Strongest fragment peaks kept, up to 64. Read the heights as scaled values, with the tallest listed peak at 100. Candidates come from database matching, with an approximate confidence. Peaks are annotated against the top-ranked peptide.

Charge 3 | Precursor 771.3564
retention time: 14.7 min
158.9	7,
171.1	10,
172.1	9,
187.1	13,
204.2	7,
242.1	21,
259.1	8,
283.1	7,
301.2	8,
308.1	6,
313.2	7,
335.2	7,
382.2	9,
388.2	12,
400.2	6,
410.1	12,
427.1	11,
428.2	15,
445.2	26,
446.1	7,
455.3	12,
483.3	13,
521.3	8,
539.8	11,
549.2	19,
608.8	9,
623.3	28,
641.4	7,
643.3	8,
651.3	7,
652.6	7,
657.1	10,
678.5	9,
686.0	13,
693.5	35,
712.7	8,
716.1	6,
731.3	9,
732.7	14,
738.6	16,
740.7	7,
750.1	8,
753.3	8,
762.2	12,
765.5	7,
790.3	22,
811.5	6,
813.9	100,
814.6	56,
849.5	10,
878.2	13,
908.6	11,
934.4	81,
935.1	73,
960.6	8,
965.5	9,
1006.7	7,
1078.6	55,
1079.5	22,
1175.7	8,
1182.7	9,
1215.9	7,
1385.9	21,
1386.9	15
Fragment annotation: y2 (204.2), y4 (388.2), y7 (641.4), y9 (811.5), y10 (908.6), y11 (965.5), y11²⁺ (483.3), y12 (1078.6), y12²⁺ (539.8), y15²⁺ (693.5), y18²⁺ (813.9), y19²⁺ (849.5), y20²⁺ (878.2), y22³⁺ (652.6), y23²⁺ (1006.7), b2 (187.1), b3 (301.2), b13²⁺ (549.2), b3-H2O (283.1), b5-H2O (427.1), b5-NH3 or y5-NH3 (428.2), y5 or b5 (445.2), y13²⁺ or b14-H2O²⁺ (608.8), y7-H2O or y21³⁺ (623.3), y21²⁺ or b21²⁺ (934.4), precursor-H2O³⁺ (765.5), y12 M+1 (1079.5)
Peptide candidates:
1. GENGSP[Oxidation]GAP[Oxidation]GAP[Oxidation]GHP[Oxidation]GPP[Oxidation]GPVGPSGK: 75%
2. none of these: 25%
Precursor neutral mass: 2311.047 Da

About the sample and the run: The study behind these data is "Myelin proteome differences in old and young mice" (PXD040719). Sample: Mus musculus. Recorded for this sample: strain: C57BL/6J; material: sciatic nerve myelin fraction (pooled nerves); extract: myelin isolated by sucrose gradient ultracentrifugation. Cleavage enzyme: trypsin. MS/MS on Orbitrap Fusion Lumos, fragmentation by HCD. The fragment scans are low resolution (about ±0.5 m/z).